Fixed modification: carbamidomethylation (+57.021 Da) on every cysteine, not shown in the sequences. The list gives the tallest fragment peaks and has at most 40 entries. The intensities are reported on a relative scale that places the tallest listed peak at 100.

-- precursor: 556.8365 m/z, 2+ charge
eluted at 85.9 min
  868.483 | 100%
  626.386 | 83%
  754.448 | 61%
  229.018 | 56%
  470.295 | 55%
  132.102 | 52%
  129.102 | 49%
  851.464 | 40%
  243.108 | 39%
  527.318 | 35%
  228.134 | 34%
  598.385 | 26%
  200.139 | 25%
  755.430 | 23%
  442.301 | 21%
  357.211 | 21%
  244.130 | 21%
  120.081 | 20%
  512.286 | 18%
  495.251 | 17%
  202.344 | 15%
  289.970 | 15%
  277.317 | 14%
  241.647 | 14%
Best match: KDLIGVQNLL
Estimated probability: 0.99
Runners-up: n/a
PTMs: none | Formula: C50H89N13O15 | Calculated monoisotopic mass: 1111.6601 Da | Precursor mass error: -1.5 ppm | Bonds covered: 8 of 9 | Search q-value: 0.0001 | From protein: Spectrin alpha chain, non-erythrocytic 1 (SPTAN1, Q13813) | Residues: 814-823 | Precursor neutral mass: 1111.658 Da | Order taken from the database: K1-D2
Peaks accounted for: 132.10 y1; 200.14 internal-VQ-CO; 228.13 internal-VQ; 243.11 internal-QN; 244.13 b2; 357.21 b3; 442.30 a4; 470.30 b4; 527.32 b5; 626.39 b6; 754.45 b7; 851.46 b8-NH3; 868.48 b8

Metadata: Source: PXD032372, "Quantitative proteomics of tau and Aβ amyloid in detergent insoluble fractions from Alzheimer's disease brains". Sample from Homo sapiens. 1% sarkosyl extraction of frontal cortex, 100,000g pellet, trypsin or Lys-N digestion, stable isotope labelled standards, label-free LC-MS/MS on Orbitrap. Recorded for this sample: material: frontal cortex; clinical group: Alzheimer's disease. Protease: Lys-N. Data were collected with HCD fragmentation on Orbitrap Eclipse.